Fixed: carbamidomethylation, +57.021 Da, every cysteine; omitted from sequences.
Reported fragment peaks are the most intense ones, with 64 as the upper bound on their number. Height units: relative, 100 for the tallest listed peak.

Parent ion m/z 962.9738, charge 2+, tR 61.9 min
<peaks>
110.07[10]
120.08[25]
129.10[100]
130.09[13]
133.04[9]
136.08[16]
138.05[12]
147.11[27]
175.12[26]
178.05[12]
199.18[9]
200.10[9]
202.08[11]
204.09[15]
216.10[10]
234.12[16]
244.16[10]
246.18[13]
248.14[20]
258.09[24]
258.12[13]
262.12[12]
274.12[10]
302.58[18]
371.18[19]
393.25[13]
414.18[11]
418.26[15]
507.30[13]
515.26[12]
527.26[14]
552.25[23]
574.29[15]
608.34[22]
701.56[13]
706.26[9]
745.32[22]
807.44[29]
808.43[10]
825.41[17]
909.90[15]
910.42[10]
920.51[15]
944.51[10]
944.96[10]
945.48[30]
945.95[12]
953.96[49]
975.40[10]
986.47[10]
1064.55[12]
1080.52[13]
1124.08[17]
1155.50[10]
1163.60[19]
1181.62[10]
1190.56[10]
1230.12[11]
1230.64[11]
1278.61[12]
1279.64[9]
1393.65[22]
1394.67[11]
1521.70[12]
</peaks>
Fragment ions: F immonium (120.08), y1-H2O+ (129.10), y1-NH3+ (130.09), y1+ (147.11), y2+ (246.18), a2+ (248.14), b2-H2O+ (258.12), y3+ (393.25), y4+ (507.30), b4-NH3+ (515.26), y5+ (608.34), b6-NH3+ (745.32), y7+ (807.44), y14++ (825.41), y8+ (920.51), precursor-H2O++ (953.96), y10+ (1163.60), y11+ (1278.61), y12+ (1393.65), y13+ (1521.70)
Assignment: QFKQDDNELAQTNFVK (high, 99%)
Modified residues: none; Molecular formula: C84H129N23O29; Calculated monoisotopic mass: 1923.9327 Da; Matched intensity: 45%; Cleavages seen: 12 of 15; Source protein: Gamma-interferon-inducible lysosomal thiol reductase (GEV33_010545, A0A8J6HD34); Measured neutral mass: 1923.933 Da

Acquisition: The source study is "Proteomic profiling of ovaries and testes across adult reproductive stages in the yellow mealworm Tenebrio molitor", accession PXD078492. The specimen is from Tenebrio molitor. Experimental condition: material: ovary; time: 1 days post-eclosion. The proteins were cleaved with trypsin. Acquired on Q Exactive HF with HCD.